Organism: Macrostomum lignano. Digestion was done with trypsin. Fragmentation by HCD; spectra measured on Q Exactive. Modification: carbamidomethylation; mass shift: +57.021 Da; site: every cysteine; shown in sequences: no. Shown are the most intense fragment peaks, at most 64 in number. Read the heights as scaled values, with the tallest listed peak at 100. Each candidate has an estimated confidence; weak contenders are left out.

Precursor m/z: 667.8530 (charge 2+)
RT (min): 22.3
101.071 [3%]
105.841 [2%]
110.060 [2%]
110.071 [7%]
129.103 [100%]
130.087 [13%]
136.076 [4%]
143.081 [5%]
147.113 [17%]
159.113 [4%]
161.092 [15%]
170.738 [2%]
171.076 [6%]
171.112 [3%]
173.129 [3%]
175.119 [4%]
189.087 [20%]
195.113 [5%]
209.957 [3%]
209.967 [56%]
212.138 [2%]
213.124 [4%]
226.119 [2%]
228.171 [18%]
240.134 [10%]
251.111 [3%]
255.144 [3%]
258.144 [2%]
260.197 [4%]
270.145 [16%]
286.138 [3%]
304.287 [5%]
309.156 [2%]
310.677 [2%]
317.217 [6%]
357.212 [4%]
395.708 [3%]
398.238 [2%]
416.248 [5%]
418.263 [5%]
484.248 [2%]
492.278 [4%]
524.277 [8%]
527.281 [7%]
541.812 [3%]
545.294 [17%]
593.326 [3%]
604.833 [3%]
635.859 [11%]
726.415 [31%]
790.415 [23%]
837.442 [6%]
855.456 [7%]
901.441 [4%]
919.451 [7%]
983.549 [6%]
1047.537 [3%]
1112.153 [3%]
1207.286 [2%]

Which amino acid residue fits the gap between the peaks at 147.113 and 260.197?
The spacing comes out at 113.084. That corresponds to leucine or isoleucine (L/I), residue mass 113.084.

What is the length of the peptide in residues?
Peptide length = 12 residues.

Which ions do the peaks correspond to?
* 147.113 = y1+
* 260.197 = y2+
* 317.217 = y3+
* 418.263 = y4+
* 790.415 = y7+
* 395.708 = y7++
* 919.451 = y8+
* 1047.537 = y9+
* 524.277 = y9++
* 189.087 = b2+
* 416.248 = b4+
* 545.294 = b5+
* 129.103 = y1-H2O+
* 130.087 = y1-NH3+
* 726.415 = y7-CH4SO+
* 855.456 = y8-CH4SO+
* 901.441 = y8-H2O+
* 983.549 = y9-CH4SO+
* 492.278 = y9-CH4SO++
* 171.076 = b2-H2O+
* 270.145 = b3-H2O+
* 398.238 = b4-H2O+
* 527.281 = b5-H2O+
* 161.092 = a2+
* 357.212 = int. VKE
* 101.071 = immonium Q

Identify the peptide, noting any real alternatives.
TSVKEPM(+15.99)QTGIK
Certainty: 0.99

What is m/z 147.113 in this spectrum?
Identity of m/z 147.113: y1+ - the last residue (K), charge 1+.